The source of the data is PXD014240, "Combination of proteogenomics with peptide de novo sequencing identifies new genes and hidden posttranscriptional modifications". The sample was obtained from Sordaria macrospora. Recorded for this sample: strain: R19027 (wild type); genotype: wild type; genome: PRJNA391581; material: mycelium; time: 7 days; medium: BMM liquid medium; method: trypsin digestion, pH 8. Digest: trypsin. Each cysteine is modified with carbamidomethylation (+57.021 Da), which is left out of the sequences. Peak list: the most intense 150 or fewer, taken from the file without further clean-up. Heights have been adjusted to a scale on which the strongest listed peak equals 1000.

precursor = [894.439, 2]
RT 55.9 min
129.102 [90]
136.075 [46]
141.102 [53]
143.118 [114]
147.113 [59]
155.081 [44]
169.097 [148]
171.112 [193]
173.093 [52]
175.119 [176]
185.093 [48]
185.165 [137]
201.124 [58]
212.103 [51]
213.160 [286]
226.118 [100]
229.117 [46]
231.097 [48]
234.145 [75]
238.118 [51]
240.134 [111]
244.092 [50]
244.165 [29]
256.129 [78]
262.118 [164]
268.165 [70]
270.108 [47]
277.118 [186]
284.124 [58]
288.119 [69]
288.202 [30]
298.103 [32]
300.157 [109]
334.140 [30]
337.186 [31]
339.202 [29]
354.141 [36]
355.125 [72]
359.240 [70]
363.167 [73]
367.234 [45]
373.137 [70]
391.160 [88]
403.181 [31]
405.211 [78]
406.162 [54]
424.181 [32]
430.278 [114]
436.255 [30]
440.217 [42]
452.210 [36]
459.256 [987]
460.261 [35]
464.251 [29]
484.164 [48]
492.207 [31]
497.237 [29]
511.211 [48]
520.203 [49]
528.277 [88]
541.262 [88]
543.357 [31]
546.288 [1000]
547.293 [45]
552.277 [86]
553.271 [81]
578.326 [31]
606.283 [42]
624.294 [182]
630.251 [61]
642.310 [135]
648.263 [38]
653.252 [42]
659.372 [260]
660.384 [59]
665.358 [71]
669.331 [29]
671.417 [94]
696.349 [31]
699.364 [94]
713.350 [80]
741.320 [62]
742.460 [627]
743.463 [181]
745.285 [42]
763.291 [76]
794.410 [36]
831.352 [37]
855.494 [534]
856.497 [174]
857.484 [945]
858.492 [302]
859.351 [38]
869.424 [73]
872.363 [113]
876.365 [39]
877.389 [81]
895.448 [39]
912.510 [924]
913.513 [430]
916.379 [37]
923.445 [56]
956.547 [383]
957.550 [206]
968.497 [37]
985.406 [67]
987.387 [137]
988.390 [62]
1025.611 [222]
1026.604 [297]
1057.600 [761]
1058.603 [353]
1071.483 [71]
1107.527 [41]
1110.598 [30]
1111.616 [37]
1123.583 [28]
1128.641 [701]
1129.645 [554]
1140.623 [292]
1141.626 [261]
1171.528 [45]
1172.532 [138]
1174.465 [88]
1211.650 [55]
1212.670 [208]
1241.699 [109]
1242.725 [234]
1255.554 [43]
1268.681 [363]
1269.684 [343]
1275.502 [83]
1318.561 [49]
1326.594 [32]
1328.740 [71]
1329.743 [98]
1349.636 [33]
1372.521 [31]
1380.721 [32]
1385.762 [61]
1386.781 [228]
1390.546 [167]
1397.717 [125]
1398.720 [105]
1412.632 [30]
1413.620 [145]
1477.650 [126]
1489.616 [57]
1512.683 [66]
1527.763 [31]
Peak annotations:
147.113 y1
234.145 y2
459.256 y4
546.288 y5
659.372 y6
855.494 y8
912.510 y9
1140.623 y11
1211.650 y12
1268.681 y13
1397.717 y14
699.364 y14^2
262.118 b3
391.160 b4
520.203 b5
648.263 b7
763.291 b8
876.365 b9
129.102 y1-H2O
528.277 y5-H2O
630.251 b7-H2O
745.285 b8-H2O
363.167 a4
492.207 a5
244.092 int. GAD
268.165 int. LGP
300.157 int. ADL
334.140 int. GFE
367.234 int. LGPV
373.137 int. EGAD
406.162 int. FEE
460.261 y4 isotope
547.293 y5 isotope
856.497 y8 isotope
913.513 y9 isotope
1141.626 y11 isotope
1269.684 y13 isotope
1398.720 y14 isotope
Best candidate: GGFEEGADLGPVISPQSK
Reliability: 90%
Mods: none; Calculated monoisotopic mass: 1786.8737 Da; Bond coverage: 13 of 17; Source protein: methylmalonate-semialdehyde dehydrogenase (CoA acylating) (SMACR_04851, A0A8S8ZY10); Protein's organism: Sordaria macrospora; Termini: one end was not made by the enzyme